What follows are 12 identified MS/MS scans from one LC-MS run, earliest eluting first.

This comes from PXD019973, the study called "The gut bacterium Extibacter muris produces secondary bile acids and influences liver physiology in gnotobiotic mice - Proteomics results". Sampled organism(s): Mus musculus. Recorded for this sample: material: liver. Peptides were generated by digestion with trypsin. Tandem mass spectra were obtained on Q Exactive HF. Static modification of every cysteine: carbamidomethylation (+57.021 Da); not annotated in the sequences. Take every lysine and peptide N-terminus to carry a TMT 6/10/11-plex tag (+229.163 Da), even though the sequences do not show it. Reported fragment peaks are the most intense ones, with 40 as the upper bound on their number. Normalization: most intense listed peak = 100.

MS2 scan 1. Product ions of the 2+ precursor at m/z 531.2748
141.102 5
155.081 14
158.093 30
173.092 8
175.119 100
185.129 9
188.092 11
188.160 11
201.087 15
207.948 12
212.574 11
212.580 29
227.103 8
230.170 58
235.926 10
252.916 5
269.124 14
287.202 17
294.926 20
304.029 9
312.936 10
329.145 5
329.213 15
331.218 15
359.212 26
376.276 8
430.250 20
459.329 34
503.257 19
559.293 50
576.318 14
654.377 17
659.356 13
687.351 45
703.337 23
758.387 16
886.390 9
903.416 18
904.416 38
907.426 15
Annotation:
| m/z | ion |
|---|---|
| 175.119 | y1 |
| 230.170 | intact tag |
| 559.293 | b3 |
| 687.351 | b4 |
| 158.093 | y1-17 |
| 359.212 | b1 |
| 703.337 | y6 |
| 430.250 | b2 |
| 503.257 | y4 |
| 758.387 | b5 |
| 331.218 | a1 |
| 201.087 | internal AE |
| 659.356 | a4 |
| 173.092 | internal AE-28 |
| 329.145 | internal AEQ |
Likeliest peptide: EAEQAER - firm
Modifications: only the fixed ones
Order not fixed by the main ion series: none

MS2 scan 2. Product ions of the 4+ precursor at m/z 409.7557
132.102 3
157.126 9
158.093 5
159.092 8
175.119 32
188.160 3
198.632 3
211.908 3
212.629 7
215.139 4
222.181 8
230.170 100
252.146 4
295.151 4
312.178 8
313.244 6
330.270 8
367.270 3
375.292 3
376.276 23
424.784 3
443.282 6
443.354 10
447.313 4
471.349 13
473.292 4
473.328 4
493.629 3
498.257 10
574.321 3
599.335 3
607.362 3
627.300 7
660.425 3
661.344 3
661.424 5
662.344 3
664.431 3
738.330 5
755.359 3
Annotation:
| m/z | ion |
|---|---|
| 230.170 | intact tag |
| 376.276 | y1 |
| 367.270 | y2^2 |
| 599.335 | b3-17 |
| 424.784 | y3^2 |
Likeliest peptide: RTETADKK - good
Modifications: only the fixed ones
Order not fixed by the main ion series: R1-A5

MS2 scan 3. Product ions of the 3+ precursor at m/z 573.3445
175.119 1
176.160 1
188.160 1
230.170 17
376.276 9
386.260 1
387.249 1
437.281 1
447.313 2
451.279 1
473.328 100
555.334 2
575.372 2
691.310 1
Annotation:
| m/z | ion |
|---|---|
| 230.170 | intact tag |
| 376.276 | y1 |
| 575.372 | y3 |
| 447.313 | y2 |
| 387.249 | b3^2 |
| 451.279 | b5^2 |
Likeliest peptide: KGEGAQNQAK - good
Modifications: only the fixed ones
Order not fixed by the main ion series: K1-E3, G4-A5, Q6-N7

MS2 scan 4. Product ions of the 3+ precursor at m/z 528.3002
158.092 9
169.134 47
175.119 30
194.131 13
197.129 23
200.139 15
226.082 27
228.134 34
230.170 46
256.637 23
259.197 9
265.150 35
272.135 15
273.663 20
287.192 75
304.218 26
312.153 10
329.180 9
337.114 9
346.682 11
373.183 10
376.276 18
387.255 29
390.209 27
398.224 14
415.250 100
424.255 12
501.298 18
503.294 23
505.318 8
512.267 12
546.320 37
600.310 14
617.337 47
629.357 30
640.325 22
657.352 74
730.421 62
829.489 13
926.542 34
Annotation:
| m/z | ion |
|---|---|
| 415.250 | b2 |
| 287.192 | b1 |
| 657.352 | b4 |
| 730.421 | y6 |
| 617.337 | y5 |
| 169.134 | internal PV-28 |
| 230.170 | intact tag |
| 228.134 | internal LN |
| 926.542 | y8 |
| 175.119 | y1 |
| 629.357 | a4 |
| 387.255 | a2 |
| 390.209 | y3 |
| 197.129 | internal PV |
| 503.294 | y4 |
| 640.325 | b4-17 |
| 501.298 | a3 |
| 272.135 | y2-17 |
| 200.139 | internal LN-28 |
| 600.310 | y5-17 |
| 398.224 | b2-17 |
| 829.489 | y7 |
| 424.255 | internal PVLN |
| 512.267 | b3-17 |
| 373.183 | y3-17 |
| 329.180 | internal NIT |
| 158.092 | y1-17 |
| 259.197 | a1 |
Likeliest peptide: GQNQPVLNITNR - firm
Modifications: only the fixed ones
Order not fixed by the main ion series: N3-Q4, T10-N11

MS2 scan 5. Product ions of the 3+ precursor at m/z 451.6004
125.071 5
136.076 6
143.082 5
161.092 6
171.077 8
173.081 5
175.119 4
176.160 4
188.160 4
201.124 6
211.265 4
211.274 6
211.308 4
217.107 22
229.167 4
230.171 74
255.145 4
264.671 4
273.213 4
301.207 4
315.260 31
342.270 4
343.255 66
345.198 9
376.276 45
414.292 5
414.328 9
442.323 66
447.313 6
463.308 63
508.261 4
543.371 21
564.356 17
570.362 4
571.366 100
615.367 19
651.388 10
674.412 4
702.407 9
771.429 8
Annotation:
| m/z | ion |
|---|---|
| 571.366 | b3 |
| 230.171 | intact tag |
| 343.255 | b1 |
| 442.323 | b2 |
| 463.308 | y2 |
| 376.276 | y1 |
| 315.260 | a1 |
| 543.371 | a3 |
| 564.356 | y3 |
| 651.388 | y4 |
| 414.328 | a2 |
| 702.407 | b4 |
| 771.429 | b5-18 |
| 674.412 | a4 |
Likeliest peptide: IVEMSTSK - firm
Modifications: only the fixed ones
Order not fixed by the main ion series: none

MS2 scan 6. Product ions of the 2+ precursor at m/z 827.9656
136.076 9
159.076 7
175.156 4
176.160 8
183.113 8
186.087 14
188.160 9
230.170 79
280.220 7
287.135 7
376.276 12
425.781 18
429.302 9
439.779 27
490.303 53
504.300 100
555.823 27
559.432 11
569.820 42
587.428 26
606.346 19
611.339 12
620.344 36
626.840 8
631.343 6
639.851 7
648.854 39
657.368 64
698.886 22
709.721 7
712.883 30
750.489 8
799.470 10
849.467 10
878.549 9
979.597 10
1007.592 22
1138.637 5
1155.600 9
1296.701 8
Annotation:
| m/z | ion |
|---|---|
| 230.170 | intact tag |
| 569.820 | b5^2 |
| 648.854 | b7^2 |
| 620.344 | b6^2 |
| 712.883 | b8^2 |
| 587.428 | b1 |
| 1007.592 | b4 |
| 611.339 | b6-18^2 |
| 559.432 | a1 |
| 979.597 | a4 |
| 878.549 | b3 |
| 136.076 | imm(Y) |
| 750.489 | b2 |
| 1296.701 | b7 |
| 639.851 | b7-18^2 |
| 287.135 | internal TGQ |
| 1138.637 | b5 |
Likeliest peptide: KYQEMTGQVL - firm
Modifications: only the fixed ones
Order not fixed by the main ion series: V9-L10

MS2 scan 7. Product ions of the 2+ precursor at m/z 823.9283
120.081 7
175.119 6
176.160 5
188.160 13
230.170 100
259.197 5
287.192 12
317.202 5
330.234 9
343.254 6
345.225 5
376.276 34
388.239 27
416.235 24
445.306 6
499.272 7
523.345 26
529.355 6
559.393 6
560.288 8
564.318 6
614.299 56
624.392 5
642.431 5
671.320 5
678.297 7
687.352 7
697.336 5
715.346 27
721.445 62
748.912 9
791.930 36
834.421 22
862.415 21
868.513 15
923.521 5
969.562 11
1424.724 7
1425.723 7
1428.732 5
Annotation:
| m/z | ion |
|---|---|
| 230.170 | intact tag |
| 721.445 | y4 |
| 614.299 | b4-64 |
| 791.930 | p-64^2 |
| 376.276 | y1 |
| 388.239 | a2 |
| 715.346 | b5-64 |
| 523.345 | y2 |
| 416.235 | b2 |
| 862.415 | b6-64 |
| 868.513 | y5 |
| 287.192 | b1 |
| 969.562 | y6 |
| 499.272 | b3-64 |
| 120.081 | imm(F) |
| 678.297 | b4 |
| 259.197 | a1 |
| 624.392 | y3 |
Likeliest peptide: GEM[+15.9949]DTFPTFK - firm
Modifications: oxidation on M3
Order not fixed by the main ion series: M3-D4

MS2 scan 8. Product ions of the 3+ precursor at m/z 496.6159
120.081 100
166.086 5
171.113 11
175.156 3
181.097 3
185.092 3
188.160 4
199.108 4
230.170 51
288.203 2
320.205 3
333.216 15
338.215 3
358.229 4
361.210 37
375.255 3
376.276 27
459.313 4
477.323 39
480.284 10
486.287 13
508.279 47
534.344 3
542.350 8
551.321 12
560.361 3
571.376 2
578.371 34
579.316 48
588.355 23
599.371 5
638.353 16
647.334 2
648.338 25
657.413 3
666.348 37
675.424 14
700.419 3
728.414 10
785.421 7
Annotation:
| m/z | ion |
|---|---|
| 120.081 | imm(F) |
| 230.170 | intact tag |
| 579.316 | b3 |
| 508.279 | b2 |
| 477.323 | y2 |
| 361.210 | b1 |
| 666.348 | b4 |
| 578.371 | y3 |
| 376.276 | y1 |
| 648.338 | b4-18 |
| 638.353 | a4 |
| 333.216 | a1 |
| 675.424 | y4 |
| 551.321 | a3 |
| 171.113 | internal PT-28 |
| 480.284 | a2 |
| 199.108 | internal PT |
| 459.313 | y2-18 |
| 181.097 | internal PT-18 |
| 657.413 | y4-18 |
| 338.215 | y4^2 |
| 560.361 | y3-18 |
Likeliest peptide: MFASFPTTK - firm
Modifications: only the fixed ones
Order not fixed by the main ion series: none

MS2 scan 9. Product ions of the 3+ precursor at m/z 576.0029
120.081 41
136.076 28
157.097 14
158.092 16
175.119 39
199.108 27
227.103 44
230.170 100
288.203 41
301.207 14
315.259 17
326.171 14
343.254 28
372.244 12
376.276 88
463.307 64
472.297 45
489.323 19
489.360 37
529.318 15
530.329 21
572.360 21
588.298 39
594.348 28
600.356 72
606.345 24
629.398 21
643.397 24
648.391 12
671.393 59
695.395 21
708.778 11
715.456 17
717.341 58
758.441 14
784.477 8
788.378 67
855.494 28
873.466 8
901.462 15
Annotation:
| m/z | ion |
|---|---|
| 230.170 | intact tag |
| 600.356 | b3 |
| 671.393 | b4 |
| 472.297 | b2 |
| 288.203 | y2 |
| 175.119 | y1 |
| 343.254 | b1 |
| 855.494 | y7 |
| 643.397 | a4 |
| 629.398 | y5 |
| 572.360 | a3 |
| 530.329 | y4 |
| 315.259 | a1 |
| 158.092 | y1-17 |
| 758.441 | y6 |
| 326.171 | internal PEV |
| 784.477 | b5 |
Likeliest peptide: LEQALSPEVLELR - firm
Modifications: only the fixed ones
Order not fixed by the main ion series: L10-E11

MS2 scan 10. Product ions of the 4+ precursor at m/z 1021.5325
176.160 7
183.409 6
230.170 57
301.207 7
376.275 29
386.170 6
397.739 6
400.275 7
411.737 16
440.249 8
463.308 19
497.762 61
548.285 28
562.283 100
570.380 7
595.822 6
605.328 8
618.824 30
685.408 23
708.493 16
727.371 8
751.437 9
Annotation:
| m/z | ion |
|---|---|
| 562.283 | b9^2 |
| 497.762 | b8^2 |
| 230.170 | intact tag |
| 618.824 | b10^2 |
| 376.275 | y1 |
| 685.408 | b5 |
| 463.308 | y2 |
| 411.737 | b6^2 |
| 440.249 | b7^2 |
| 301.207 | b1 |
| 570.380 | b4 |
| 400.275 | b2 |
Likeliest peptide: AVIGDHGDEIFSVFGSPFLKDGASEEETNLSK - good
Modifications: only the fixed ones
Order not fixed by the main ion series: I3-G4, F11-L30

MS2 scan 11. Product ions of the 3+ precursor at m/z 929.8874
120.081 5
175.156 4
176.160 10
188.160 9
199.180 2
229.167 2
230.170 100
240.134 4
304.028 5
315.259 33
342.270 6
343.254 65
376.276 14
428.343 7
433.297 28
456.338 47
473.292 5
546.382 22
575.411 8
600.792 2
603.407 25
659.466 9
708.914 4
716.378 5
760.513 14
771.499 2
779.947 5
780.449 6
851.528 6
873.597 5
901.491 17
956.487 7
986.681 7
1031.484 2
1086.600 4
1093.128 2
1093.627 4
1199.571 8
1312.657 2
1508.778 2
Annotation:
| m/z | ion |
|---|---|
| 230.170 | intact tag |
| 343.254 | b1 |
| 456.338 | b2 |
| 315.259 | a1 |
| 433.297 | y2 |
| 603.407 | b3 |
| 546.382 | y3 |
| 901.491 | b12^2 |
| 760.513 | y5 |
| 376.276 | y1 |
| 659.466 | y4 |
| 575.411 | a3 |
| 428.343 | a2 |
| 986.681 | y7 |
| 780.449 | b10^2 iso1 |
| 851.528 | y11^2 |
| 873.597 | y6 |
| 779.947 | b10^2 |
| 473.292 | internal DK |
| 716.378 | internal DKDQ |
| 120.081 | imm(F) |
| 1086.600 | b8 |
| 240.134 | internal PAA |
| 1093.627 | y16^2 iso1 |
| 771.499 | b5 |
| 1093.128 | y16^2 |
Likeliest peptide: IIFPAAEDKDQDLITIIGK - firm
Modifications: only the fixed ones
Order not fixed by the main ion series: P4-A5, A6-D8, K9-D10, Q11-D12

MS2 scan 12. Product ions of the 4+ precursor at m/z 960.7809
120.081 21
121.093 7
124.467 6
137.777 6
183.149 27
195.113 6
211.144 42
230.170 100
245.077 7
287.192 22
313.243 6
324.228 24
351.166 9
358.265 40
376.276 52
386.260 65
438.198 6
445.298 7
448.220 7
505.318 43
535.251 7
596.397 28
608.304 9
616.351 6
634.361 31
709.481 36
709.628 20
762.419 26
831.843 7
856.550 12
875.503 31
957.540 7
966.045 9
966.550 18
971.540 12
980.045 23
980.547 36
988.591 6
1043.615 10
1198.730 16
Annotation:
| m/z | ion |
|---|---|
| 230.170 | intact tag |
| 386.260 | b2 |
| 376.276 | y1 |
| 505.318 | y2 |
| 211.144 | internal PI |
| 358.265 | a2 |
| 709.481 | b5 |
| 980.547 | b14^2 iso1 |
| 634.361 | y3 |
| 875.503 | y5 |
| 596.397 | b4 |
| 183.149 | internal PI-28 |
| 762.419 | y4 |
| 324.228 | internal PII |
| 980.045 | b14^2 |
| 287.192 | b1 |
| 120.081 | imm(F) |
| 1198.730 | y8 |
| 971.540 | b14-17^2 |
| 856.550 | b6 |
| 445.298 | internal SK |
| 245.077 | internal DE |
| 988.591 | y6 |
| 616.351 | y3-18 |
| 195.113 | internal PP |
Likeliest peptide: GVPIIFADELDDSKPPPSSSMPLILQEEK - good
Modifications: only the fixed ones
Order not fixed by the main ion series: P3-I4, A7-K14, P15-M21, P22-L23